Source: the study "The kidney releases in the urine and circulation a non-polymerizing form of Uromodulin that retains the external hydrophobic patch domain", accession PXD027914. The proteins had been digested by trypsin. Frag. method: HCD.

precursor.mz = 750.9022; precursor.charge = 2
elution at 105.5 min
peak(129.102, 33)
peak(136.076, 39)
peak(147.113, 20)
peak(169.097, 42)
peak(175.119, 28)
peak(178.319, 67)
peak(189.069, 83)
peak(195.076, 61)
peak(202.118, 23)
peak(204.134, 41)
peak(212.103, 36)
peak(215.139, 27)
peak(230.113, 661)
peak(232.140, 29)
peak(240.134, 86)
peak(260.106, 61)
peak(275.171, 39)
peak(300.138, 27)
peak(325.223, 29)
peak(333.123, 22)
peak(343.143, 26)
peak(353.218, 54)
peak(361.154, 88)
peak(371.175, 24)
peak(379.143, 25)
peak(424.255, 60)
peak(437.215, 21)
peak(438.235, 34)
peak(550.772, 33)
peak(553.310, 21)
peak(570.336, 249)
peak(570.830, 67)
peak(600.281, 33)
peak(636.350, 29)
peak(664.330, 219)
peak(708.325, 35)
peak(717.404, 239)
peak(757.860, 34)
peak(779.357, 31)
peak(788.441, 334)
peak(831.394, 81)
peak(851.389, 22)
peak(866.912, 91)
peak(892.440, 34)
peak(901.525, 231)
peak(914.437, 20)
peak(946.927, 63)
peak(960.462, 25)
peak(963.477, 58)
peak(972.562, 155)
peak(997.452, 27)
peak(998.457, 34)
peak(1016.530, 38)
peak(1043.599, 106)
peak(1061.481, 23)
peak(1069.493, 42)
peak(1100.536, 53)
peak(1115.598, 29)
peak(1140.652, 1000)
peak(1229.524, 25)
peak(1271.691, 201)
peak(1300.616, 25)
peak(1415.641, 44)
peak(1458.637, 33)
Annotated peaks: 175.119: y1 +R, 232.140: y2 +G, 570.336: y5 +PLQ, 717.404: y6 +F, 788.441: y7 +A, 901.525: y8 +L, 972.562: y9 +A, 1043.599: y10 +A, 1140.652: y11 +P, 570.830: y11++, 1271.691: y12 +M, 636.350: y12++, 230.113: b2 +TQ, 361.154: b3 +M, 600.281: b6 +PAA, 553.310: y5-NH3, 212.103: b2-H2O, 343.143: b3-H2O, 914.437: b9-NH3, 202.118: a2, 169.097: internal PA, 240.134: internal PAA, 300.138: internal MPA, 353.218: internal PAAL, 371.175: internal MPAA, 424.255: internal PAALA
Best hit: TQMPAALAFPLQGR
How sure: secure
Other candidates: none close
PTMs: none | Formula: C67H109N19O18S | Precursor mass error: -1.3 ppm | Explained intensity: 69% | Backbone bonds with an ion: 10 of 13 | Neutral mass: 1499.790 Da
Further peaks fit a co-eluting peptide: MGATC[Carbamidomethyl]AFVDAEHALDPEYAGK, charge 3, m/z 751.67; its peaks: 147.113: y1, 189.069: b2, 204.134: y2, 260.106: b3, 275.171: y3, 438.235: y4, 664.330: y6, 779.357: y7, 892.440: y8, 963.477: y9, 1100.536: y10, 1300.616: y12, 1415.641: y13